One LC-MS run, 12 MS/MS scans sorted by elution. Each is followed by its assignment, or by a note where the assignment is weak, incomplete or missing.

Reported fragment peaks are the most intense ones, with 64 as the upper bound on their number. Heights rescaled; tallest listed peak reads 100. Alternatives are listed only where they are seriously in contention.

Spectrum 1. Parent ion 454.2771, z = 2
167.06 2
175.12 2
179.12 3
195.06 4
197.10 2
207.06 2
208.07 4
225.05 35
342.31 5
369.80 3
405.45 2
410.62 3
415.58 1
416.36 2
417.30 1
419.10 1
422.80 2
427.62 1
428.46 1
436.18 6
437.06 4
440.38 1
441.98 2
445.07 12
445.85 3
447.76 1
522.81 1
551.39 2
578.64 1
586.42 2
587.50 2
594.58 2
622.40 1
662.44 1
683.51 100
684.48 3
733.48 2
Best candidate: SHPGLLKR
Certainty: 0.99
Calculated mass: 906.5399 Da; Matched intensity: 78%; Bonds covered: 4 of 7; From protein: Transcription termination/antitermination protein NusA (nusA, A0A0H3K8E2)
Ions assigned: y1 175.12, a2 197.10, b2-H2O 207.06, b2-NH3 208.07, b2 225.05, y6++ 342.31, y3 416.36, prec-H2O++ 445.07, y5 586.42, b6-H2O 587.50, y6 683.51, y6 isotope 684.48, b7 733.48

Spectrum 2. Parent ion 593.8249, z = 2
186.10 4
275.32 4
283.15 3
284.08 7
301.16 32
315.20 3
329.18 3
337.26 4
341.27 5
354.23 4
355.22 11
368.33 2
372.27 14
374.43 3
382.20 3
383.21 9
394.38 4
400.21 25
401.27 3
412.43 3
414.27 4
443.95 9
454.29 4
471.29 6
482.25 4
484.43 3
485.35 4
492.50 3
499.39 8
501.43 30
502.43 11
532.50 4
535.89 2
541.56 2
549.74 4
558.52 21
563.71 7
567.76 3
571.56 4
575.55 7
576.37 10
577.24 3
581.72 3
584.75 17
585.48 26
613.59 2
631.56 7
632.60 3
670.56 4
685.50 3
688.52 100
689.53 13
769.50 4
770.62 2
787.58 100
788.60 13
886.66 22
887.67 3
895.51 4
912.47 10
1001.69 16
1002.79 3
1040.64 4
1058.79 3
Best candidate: ANDVVGEQVKK
Certainty: 0.99
Calculated mass: 1185.6354 Da; Matched intensity: 78%; Bonds covered: 10 of 10; From protein: Triosephosphate isomerase (tpiA, A6QF83)
Ions assigned: b2 186.10, y2 275.32, b3-H2O 283.15, b3 301.16, a4 372.27, y3 374.43, b4-H2O 382.20, b4-NH3 383.21, y7++ 394.38, b4 400.21, b4 isotope 401.27, y8++ 443.95, b5-NH3 482.25, y4-H2O 484.43, y4-NH3 485.35, b5 499.39, y9++ 501.43, y4 502.43, y10++ 558.52, prec-H2O++ 584.75, y5 631.56, y5 isotope 632.60, y6-H2O 670.56, b7 685.50, y6 688.52, y6 isotope 689.53, y7-H2O 769.50, y7 787.58, y7 isotope 788.60, y8 886.66, y8 isotope 887.67, b9-NH3 895.51, b9 912.47, y9 1001.69, y9 isotope 1002.79, b10 1040.64

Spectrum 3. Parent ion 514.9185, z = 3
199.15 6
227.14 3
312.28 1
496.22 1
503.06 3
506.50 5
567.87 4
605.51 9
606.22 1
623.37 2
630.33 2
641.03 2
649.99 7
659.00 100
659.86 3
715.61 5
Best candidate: LIGGC[Carbamidomethyl]C[Carbamidomethyl]GTTPEHIK
Certainty: 0.90
Calculated mass: 1541.7330 Da; Matched intensity: 82%; Bonds covered: 3 of 13; From protein: 5-methyltetrahydrofolate-homocysteine methyltransferase (metH, A0A0H3KAS5)
Ions assigned: b2 227.14, y5-H2O 605.51, y5 623.37, y12-H2O++ 649.99, y12++ 659.00, y13++ 715.61

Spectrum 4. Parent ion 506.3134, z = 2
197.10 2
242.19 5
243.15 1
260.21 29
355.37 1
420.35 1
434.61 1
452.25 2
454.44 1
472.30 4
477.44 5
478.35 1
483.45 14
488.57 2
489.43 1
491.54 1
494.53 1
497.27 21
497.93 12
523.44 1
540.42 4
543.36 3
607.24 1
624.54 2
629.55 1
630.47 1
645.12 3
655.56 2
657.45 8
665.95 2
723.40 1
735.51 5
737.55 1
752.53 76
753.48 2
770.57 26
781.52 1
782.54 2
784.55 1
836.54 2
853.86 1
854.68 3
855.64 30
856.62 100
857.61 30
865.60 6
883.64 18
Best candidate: KILNAPDLK
Certainty: 0.99
Calculated mass: 1010.6124 Da; Matched intensity: 44%; Bonds covered: 6 of 8; From protein: Aspartate-semialdehyde dehydrogenase (asd, A0A0H3KGC8)
Ions assigned: y2 260.21, b4-NH3 452.25, y4 472.30, prec-H2O++ 497.27, b5 540.42, y5 543.36, y6 657.45, b7-NH3 735.51, b7 752.53, y7 770.57, y8 883.64

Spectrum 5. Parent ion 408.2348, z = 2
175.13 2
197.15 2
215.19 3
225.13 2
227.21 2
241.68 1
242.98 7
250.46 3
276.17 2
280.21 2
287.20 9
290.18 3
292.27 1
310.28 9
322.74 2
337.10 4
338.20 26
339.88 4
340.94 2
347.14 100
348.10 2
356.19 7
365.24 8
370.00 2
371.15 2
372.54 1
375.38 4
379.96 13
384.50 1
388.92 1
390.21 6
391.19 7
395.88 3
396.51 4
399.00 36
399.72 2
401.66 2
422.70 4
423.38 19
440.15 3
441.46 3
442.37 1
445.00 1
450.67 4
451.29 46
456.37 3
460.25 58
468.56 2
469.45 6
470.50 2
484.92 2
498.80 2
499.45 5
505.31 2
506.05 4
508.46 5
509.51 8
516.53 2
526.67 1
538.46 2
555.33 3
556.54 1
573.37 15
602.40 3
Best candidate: none found

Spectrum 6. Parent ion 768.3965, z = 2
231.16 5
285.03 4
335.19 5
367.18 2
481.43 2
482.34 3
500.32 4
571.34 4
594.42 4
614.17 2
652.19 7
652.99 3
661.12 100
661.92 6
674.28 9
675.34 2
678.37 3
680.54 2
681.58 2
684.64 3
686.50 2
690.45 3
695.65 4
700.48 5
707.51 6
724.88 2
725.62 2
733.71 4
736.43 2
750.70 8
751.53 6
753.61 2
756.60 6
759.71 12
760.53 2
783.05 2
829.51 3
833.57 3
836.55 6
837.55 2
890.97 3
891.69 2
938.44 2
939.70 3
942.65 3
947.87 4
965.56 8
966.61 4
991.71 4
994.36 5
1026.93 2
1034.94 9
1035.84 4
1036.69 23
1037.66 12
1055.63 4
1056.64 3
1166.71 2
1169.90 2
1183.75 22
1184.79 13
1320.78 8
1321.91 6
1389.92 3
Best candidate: SKHFAEELLNGYK
Certainty: 0.99
Calculated mass: 1534.7780 Da; Matched intensity: 64%; Bonds covered: 10 of 12; From protein: Putative universal stress protein SAV1710 (SAV1710, Q99TF3)
Ions assigned: b3-H2O 335.19, y3 367.18, y4 481.43, b4-H2O 482.34, b4 500.32, b5 571.34, y5 594.42, y11++ 661.12, y6-NH3 690.45, b6 700.48, y6 707.51, prec-H2O++ 759.71, b7 829.51, y7 836.55, y7 isotope 837.55, b8 942.65, y8 965.56, y8 isotope 966.61, y9 1036.69, b9 1055.63, y10-NH3 1166.71, y10 1183.75, y10 isotope 1184.79, y11 1320.78, y11 isotope 1321.91, b12 1389.92

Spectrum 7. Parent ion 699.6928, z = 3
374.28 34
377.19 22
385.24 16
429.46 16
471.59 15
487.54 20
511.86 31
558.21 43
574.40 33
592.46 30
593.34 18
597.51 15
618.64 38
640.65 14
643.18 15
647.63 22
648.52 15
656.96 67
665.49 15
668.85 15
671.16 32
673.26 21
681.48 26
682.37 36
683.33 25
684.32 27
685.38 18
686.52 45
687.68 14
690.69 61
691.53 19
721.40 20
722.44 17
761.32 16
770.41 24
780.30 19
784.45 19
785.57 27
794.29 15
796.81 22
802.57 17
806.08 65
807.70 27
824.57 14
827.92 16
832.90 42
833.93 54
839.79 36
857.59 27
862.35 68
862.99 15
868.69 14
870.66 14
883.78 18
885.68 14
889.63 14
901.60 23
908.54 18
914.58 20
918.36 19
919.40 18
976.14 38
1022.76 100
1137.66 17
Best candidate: SC[Carbamidomethyl]LNHIESLEEVQALNLK
Certainty: 0.99
Calculated mass: 2096.0572 Da; Matched intensity: 31%; Bonds covered: 8 of 17
Ions assigned: y3 374.28, y4 487.54, y5 558.21, b10++ 592.46, b11++ 656.96, y17+++ 671.16, y6 686.52, y6 isotope 687.68, b13++ 770.41, y7 785.57, b14++ 806.08, b15++ 862.35, y8 914.58, b17++ 976.14

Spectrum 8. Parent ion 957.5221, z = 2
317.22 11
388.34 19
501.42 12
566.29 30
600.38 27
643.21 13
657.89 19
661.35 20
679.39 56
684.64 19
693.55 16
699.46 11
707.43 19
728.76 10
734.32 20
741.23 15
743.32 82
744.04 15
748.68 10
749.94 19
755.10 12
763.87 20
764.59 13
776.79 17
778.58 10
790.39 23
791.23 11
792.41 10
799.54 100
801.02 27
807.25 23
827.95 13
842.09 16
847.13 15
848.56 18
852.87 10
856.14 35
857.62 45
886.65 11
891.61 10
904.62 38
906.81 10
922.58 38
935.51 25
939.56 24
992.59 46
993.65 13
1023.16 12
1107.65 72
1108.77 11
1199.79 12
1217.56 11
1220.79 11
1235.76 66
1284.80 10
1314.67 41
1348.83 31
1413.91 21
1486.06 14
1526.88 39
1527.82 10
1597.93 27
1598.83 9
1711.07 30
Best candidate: TVLDHLKDGGYDVIAIGK
Certainty: 0.99
Calculated mass: 1913.0258 Da; Matched intensity: 70%; Bonds covered: 14 of 17; From protein: Phosphopentomutase (deoB, A6QDC3)
Ions assigned: y3 317.22, y4 388.34, y5 501.42, b5 566.29, y6 or b11++ 600.38, b12++ 657.89, b6-H2O 661.35, b6 679.39, b13++ 707.43, y14++ 743.32, b15++ 799.54, y15++ 801.02, y16-H2O++ 848.56, b16++ 856.14, y16++ 857.62, b8-H2O 904.62, b8 922.58, y9 935.51, y10 992.59, y10 isotope 993.65, y11 1107.65, y11 isotope 1108.77, b11 1199.79, y12 1235.76, b12 1314.67, y13 1348.83, b13 1413.91, b14 1526.88, b14 isotope 1527.82, b15 1597.93, b15 isotope 1598.83, b16 1711.07

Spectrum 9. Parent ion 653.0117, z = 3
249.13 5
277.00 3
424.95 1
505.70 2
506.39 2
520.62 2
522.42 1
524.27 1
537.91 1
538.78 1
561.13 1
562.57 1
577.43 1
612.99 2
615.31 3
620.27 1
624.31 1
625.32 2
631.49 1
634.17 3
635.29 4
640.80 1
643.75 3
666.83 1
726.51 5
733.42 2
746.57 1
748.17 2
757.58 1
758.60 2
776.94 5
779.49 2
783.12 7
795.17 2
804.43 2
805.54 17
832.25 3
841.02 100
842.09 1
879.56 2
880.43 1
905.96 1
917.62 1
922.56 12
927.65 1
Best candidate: IYAGGYAGEILNDLGFKR
Certainty: 0.99
Calculated mass: 1956.0105 Da; Matched intensity: 66%; Bonds covered: 4 of 17; From protein: Siderophore compound ABC transporter binding protein (sirA, A0A0H3K629)
Ions assigned: a2 249.13, b2 277.00, y14++ 776.94, y15++ 805.54, y16++ 841.02, y17++ 922.56

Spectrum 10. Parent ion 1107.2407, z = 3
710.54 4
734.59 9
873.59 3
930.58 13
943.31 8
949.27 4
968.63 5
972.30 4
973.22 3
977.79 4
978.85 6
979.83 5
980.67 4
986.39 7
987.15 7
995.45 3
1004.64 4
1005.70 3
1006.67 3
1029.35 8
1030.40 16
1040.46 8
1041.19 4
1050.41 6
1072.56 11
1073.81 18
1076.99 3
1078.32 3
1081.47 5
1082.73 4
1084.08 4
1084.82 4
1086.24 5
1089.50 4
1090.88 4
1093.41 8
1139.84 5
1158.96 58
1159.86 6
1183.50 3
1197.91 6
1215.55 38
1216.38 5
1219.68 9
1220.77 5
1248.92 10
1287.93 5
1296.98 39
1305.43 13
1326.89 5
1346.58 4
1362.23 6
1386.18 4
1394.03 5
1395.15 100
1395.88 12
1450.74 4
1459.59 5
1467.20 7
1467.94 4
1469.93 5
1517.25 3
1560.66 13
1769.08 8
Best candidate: SLSDEPVYILGSSSGSIVAMHVLKDYPEVVK
Certainty: 0.99
Calculated mass: 3318.7057 Da; Matched intensity: 55%; Bonds covered: 10 of 30; From protein: Uncharacterized hydrolase SAV2581 (SAV2581, Q99R57)
Ions assigned: y6 734.59, y26+++ 930.58, y17++ 943.31, b9 1004.64, y19++ 1030.40, y9-H2O or y30-H2O+++ 1072.56, y20++ 1073.81, y22++ 1158.96, y23++ 1215.55, y24++ 1296.98, y11 1326.89, y26++ 1395.15, y29++ 1560.66

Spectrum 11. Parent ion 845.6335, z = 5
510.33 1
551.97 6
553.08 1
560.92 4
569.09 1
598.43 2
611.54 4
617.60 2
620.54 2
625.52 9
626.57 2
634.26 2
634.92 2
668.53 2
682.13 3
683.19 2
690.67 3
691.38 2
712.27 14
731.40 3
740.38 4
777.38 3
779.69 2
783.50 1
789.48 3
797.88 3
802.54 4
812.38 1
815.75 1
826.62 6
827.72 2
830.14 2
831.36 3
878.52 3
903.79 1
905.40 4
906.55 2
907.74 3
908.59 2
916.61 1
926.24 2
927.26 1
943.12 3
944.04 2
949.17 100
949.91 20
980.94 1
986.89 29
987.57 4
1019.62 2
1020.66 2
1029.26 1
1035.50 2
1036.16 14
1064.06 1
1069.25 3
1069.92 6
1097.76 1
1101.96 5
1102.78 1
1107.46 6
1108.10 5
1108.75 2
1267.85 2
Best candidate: IAFHEPPINTFLPDSTYWKDKNDDIVHQILTEGLEK
Certainty: 0.90
Calculated mass: 4223.1215 Da; Matched intensity: 43%; Bonds covered: 4 of 35; From protein: Uncharacterized hydrolase SAV2581 (SAV2581, Q99R57)
Ions assigned: b10++ 560.92, b5 598.43, y7 789.48, b8 905.40, b8 isotope 906.55, y24+++ or b24+++ 949.17, y25+++ or b25+++ 986.89

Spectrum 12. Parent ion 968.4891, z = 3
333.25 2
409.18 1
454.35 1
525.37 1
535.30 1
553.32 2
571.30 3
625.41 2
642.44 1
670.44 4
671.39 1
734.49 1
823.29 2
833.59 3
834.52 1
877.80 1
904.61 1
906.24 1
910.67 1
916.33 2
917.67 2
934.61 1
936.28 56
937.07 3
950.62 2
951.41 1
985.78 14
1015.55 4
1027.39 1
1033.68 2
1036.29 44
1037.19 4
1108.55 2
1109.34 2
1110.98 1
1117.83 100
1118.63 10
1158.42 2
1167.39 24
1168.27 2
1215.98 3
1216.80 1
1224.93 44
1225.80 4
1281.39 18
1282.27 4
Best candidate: VGGELDVYTVPELEEVLTPMRQDGTR
Certainty: 0.90
Calculated mass: 2902.4382 Da; Matched intensity: 83%; Bonds covered: 7 of 25; From protein: Anti-sigma-B factor antagonist (rsbV, P66837)
Ions assigned: b6-H2O 553.32, b6 571.30, b7 670.44, b7 isotope 671.39, b8 833.59, b8 isotope 834.52, y16++ 936.28, y17++ 985.78, b10-H2O 1015.55, y18++ 1036.29, y19-H2O++ 1108.55, y19++ 1117.83, y20++ 1167.39, y21++ 1224.93, y22++ 1281.39

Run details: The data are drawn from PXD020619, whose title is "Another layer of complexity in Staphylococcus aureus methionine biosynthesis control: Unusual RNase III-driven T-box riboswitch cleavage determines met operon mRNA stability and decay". Material from Staphylococcus aureus subsp. aureus str. Newman was analysed. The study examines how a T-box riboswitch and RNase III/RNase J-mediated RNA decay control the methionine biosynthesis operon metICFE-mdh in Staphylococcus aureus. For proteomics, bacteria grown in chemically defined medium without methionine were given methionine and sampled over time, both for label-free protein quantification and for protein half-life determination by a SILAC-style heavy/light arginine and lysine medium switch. Proteolysis was carried out with trypsin. The fragmentation method was CID. MS2 resolution: low (0.5 m/z tolerance).